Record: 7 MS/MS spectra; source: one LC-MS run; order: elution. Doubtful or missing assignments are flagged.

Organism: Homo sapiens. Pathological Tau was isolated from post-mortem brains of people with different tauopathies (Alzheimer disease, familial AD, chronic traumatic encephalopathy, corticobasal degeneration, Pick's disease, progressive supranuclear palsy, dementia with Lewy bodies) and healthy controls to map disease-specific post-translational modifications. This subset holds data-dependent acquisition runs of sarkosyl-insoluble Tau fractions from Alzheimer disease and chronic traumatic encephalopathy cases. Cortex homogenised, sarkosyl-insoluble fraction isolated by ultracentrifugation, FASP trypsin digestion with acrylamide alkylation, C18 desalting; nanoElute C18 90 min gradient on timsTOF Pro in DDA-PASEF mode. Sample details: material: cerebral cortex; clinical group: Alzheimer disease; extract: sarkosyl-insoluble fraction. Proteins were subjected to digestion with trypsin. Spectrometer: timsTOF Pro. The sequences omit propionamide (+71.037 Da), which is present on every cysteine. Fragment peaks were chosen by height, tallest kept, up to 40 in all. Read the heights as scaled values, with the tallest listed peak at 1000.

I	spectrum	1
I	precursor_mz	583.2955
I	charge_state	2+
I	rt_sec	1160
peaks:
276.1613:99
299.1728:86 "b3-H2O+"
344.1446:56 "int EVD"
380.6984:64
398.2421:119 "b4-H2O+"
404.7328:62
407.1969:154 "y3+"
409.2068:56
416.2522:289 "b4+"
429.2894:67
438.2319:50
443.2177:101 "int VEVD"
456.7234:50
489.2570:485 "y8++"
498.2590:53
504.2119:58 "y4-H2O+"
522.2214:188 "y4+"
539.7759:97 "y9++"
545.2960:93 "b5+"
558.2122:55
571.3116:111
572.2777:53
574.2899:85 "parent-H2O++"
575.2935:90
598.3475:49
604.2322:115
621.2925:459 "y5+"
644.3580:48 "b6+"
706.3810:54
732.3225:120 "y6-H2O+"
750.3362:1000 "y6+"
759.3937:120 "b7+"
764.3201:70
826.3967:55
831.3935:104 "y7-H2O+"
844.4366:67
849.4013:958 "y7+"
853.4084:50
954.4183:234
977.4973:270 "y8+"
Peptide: STKVEVDMEK [0.99]
Calculated mass: 1164.5696 Da
Protein: Vesicle-fusing ATPase (NSF, P46459)
Organism: Homo sapiens

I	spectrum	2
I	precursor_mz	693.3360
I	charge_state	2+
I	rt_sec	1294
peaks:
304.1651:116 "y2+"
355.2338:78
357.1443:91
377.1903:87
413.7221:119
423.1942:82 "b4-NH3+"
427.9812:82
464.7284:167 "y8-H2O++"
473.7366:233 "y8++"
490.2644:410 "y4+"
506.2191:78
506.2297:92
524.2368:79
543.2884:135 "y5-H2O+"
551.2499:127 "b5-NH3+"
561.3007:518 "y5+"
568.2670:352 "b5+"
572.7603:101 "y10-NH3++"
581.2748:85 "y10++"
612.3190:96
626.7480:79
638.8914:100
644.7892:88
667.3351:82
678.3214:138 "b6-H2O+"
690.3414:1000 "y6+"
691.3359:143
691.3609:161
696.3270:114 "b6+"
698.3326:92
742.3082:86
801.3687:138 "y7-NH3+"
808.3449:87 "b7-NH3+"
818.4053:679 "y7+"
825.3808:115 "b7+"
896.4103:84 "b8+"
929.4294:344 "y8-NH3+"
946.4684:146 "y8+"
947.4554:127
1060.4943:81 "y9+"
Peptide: (-18.01)-ELTNQQEASVER [0.70]

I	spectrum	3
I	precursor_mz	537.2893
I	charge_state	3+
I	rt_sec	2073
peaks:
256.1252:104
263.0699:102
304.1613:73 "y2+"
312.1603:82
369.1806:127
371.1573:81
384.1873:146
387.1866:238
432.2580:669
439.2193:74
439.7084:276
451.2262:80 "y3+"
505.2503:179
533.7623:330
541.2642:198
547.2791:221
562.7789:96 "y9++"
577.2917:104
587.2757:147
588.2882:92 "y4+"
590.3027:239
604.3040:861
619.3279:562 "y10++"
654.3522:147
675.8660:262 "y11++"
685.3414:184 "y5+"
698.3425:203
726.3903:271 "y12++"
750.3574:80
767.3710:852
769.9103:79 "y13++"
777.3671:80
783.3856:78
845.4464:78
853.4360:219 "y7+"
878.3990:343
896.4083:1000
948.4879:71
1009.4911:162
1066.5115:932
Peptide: ASTLIDRPAPHFER [0.99]
Calculated mass: 1608.8372 Da
Protein: Band 4.1-like protein 2 (EPB41L2, O43491)
Organism: Homo sapiens

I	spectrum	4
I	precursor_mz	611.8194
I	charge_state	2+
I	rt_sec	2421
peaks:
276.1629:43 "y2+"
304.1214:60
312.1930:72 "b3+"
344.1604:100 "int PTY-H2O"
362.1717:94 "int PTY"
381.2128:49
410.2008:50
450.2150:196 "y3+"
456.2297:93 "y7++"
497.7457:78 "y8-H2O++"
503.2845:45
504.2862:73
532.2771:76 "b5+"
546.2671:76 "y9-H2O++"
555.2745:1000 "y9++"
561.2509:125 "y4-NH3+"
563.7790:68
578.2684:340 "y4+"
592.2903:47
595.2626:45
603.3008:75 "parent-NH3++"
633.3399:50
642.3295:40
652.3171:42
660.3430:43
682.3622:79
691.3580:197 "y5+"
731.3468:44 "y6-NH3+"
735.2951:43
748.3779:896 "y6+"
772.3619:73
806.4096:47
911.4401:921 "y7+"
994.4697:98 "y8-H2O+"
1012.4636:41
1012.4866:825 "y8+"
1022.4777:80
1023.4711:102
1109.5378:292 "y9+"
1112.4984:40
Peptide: IPTYGLQCTR [0.99]
Calculated mass: 1221.6176 Da
Protein: Fatty acid synthase (FASN, P49327)
Organism: Homo sapiens

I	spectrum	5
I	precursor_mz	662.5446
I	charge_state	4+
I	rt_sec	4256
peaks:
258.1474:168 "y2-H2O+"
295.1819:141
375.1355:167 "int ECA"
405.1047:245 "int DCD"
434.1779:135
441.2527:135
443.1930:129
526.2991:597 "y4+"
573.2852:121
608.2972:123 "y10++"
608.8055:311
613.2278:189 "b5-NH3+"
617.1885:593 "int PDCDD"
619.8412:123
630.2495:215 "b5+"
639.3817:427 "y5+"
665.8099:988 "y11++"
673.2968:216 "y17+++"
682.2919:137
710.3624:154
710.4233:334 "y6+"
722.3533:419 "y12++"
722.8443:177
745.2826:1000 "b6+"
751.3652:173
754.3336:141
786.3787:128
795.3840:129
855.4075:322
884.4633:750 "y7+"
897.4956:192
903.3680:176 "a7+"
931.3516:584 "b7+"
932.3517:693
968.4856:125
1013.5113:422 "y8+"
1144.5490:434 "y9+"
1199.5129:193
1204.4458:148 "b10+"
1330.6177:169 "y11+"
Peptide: KPDCDDWESGLN(+0.98)AMECALHLEK [0.99]
Calculated mass: 2646.1400 Da
Protein: Ferritin heavy chain (FTH1, P02794)
Organism: Homo sapiens

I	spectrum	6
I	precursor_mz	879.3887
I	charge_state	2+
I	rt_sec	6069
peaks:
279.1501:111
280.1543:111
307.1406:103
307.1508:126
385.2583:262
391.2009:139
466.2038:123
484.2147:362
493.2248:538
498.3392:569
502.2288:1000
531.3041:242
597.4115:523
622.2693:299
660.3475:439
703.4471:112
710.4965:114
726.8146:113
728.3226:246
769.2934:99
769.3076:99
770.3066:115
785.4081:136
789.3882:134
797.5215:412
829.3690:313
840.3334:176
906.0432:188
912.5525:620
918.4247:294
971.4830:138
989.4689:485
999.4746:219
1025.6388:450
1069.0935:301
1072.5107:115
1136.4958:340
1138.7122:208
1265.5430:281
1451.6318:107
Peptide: unidentified

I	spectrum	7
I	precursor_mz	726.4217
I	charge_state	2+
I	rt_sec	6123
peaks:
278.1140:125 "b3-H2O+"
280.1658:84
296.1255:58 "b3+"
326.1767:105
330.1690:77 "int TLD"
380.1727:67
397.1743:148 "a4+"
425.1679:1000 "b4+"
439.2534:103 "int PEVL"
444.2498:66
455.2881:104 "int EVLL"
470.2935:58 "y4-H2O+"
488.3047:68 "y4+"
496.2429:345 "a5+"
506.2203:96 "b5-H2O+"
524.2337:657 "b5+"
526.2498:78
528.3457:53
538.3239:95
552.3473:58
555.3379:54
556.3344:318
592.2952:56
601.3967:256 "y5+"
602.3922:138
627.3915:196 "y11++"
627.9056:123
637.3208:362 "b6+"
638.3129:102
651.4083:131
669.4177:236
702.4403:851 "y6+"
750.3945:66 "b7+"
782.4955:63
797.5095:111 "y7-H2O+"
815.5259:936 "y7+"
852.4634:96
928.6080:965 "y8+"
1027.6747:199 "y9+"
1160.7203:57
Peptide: (-18.01)-ESPEVLLTLDILK [0.75]